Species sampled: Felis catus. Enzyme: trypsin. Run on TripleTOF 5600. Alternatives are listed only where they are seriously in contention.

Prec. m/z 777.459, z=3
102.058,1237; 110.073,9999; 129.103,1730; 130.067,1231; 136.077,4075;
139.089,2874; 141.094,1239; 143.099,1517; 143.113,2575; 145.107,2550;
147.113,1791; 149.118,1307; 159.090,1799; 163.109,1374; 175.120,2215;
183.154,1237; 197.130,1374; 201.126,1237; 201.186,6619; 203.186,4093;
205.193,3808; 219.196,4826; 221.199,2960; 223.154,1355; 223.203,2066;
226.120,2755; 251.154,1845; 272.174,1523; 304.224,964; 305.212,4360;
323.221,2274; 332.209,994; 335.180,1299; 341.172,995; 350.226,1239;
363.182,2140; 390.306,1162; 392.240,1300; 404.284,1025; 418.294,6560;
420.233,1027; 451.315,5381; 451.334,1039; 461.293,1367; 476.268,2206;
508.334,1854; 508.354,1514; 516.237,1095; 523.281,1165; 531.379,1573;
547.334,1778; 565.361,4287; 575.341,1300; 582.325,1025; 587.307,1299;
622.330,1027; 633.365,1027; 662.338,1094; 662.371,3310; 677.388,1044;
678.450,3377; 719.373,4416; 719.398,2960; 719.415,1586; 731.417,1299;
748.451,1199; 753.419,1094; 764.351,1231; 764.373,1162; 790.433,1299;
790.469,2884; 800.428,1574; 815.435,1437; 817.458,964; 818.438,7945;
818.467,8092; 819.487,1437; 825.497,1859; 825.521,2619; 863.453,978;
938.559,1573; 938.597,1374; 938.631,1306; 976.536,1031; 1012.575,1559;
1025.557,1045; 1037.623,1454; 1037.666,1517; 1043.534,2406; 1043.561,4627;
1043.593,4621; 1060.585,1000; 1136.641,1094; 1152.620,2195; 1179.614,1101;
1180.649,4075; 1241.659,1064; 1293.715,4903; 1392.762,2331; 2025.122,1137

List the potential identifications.
(+304.21)-IEDGVPQHLVLFLGGK(+304.21) (confident, 99%)

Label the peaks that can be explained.
- 110.073: imm(H)
- 305.212: whole tag
- 390.306: a1
- 418.294: b1
- 451.315: y1
- 461.293: y6-NH3^2
- 508.334: y2
- 547.334: b2
- 565.361: y3
- 662.371: b3
- 678.450: y4
- 719.398: b4
- 748.451: y11-NH3^2
- 818.467: b5
- 825.521: y5
- 938.597: y6
- 1025.557: b7-H2O
- 1037.666: y7
- 1043.561: b7
- 1180.649: b8
- 1293.715: b9
- 1392.762: b10

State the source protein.
Collagen type VI alpha 3 chain (COL6A3, A0ABI7X184), residues 1330 to 1345.

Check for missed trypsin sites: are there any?
Missed cleavages: none.

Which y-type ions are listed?
y1, y2, y3, y4, y5, y6 and y7.